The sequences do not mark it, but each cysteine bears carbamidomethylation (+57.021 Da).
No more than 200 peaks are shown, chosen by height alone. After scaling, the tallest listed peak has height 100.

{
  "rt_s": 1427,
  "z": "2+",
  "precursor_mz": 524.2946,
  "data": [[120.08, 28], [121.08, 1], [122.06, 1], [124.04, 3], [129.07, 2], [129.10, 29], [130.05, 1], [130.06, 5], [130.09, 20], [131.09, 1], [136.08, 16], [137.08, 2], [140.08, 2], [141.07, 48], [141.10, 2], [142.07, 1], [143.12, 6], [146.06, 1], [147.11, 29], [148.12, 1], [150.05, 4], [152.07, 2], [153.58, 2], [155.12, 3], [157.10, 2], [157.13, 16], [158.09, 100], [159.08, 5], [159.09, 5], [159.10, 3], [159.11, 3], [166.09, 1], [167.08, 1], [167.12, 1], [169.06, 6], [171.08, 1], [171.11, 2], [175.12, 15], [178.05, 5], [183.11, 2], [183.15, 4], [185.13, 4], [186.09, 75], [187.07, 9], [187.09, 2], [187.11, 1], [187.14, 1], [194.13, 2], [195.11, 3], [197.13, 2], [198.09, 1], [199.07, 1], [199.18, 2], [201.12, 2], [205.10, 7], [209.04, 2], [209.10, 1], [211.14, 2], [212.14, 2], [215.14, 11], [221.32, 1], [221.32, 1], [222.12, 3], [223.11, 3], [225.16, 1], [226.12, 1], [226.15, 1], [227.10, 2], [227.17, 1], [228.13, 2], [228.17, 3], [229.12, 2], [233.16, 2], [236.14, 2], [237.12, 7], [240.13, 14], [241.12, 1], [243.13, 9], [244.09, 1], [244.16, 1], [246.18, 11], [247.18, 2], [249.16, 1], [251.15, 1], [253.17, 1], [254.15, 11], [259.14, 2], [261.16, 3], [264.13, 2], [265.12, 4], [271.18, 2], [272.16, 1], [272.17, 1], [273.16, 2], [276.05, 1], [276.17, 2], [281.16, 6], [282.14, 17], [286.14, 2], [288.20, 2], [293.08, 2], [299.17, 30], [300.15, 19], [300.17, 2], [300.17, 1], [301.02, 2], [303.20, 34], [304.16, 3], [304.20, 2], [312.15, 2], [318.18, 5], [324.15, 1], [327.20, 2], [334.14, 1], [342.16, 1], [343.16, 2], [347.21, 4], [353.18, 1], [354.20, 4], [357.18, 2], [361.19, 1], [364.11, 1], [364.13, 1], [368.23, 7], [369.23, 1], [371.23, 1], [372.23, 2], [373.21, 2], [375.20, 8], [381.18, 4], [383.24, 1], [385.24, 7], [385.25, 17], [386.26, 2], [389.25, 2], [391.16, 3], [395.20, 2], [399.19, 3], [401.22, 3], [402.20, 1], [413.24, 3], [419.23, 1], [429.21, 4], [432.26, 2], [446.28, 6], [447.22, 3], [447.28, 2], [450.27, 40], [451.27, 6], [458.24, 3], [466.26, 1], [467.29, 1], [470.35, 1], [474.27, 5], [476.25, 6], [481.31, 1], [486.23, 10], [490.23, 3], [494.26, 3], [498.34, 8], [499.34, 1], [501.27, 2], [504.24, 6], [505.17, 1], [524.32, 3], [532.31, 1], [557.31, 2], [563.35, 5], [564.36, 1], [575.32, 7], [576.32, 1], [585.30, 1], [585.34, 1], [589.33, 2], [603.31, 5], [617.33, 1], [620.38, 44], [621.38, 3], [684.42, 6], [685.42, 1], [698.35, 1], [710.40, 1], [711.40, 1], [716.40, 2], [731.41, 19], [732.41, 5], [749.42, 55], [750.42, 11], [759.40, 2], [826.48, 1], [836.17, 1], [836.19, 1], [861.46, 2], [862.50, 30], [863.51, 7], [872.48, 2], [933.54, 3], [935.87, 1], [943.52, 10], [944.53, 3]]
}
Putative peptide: NAIEGIFGVK (0.99)
Modified residues: none; Elemental formula: C48H78N12O14; Calculated monoisotopic mass: 1046.5760 Da; Bonds covered: 9 of 9; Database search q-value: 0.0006; Source protein: Large ribosomal subunit protein uL23 (rplW, Q1Q136); Organism: Kuenenia stuttgartiensis; Neutral mass: 1046.575 Da
Fragment assignments:
120.08 → imm(F)
121.08 → imm(F) 13C
129.10 → y1-H2O
130.09 → y1-NH3
131.09 → y1-NH3 13C
143.12 → internal GI-CO
147.11 → y1
148.12 → y1 13C
157.10 → internal GV
157.13 → internal AI-CO
158.09 → a2
159.08 → internal EG-CO
159.10 → a2 13C
169.06 → b2-NH3
171.11 → internal GI
185.13 → internal AI
186.09 → b2
187.07 → internal EG
187.09 → b2 13C
205.10 → internal FG
215.14 → internal IE-CO
228.17 → y2-H2O
233.16 → internal IF-CO
243.13 → internal IE
246.18 → y2
247.18 → y2 13C
261.16 → internal IF
271.18 → a3
281.16 → b3-H2O
282.14 → b3-NH3
299.17 → b3
300.15 → internal IEG
300.17 → b3 13C
303.20 → y3
304.16 → internal FGV
304.20 → y3 13C
318.18 → internal GIF
375.20 → internal GIFG
413.24 → internal IEGI
432.26 → y4-H2O
447.22 → internal EGIF
450.27 → y4
451.27 → y4 13C
563.35 → y5
564.36 → y5 13C
620.38 → y6
621.38 → y6 13C
731.41 → y7-H2O
732.41 → y7-H2O 13C
749.42 → y7
750.42 → y7 13C
862.50 → y8
863.51 → y8 13C
933.54 → y9

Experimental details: Species in the dataset: Candidatus Kuenenia stuttgartensis and Candidatus Brocadia sapporoensis. The peptides come from proteins digested with trypsin. Spectra from Q Exactive, fragmentation method HCD.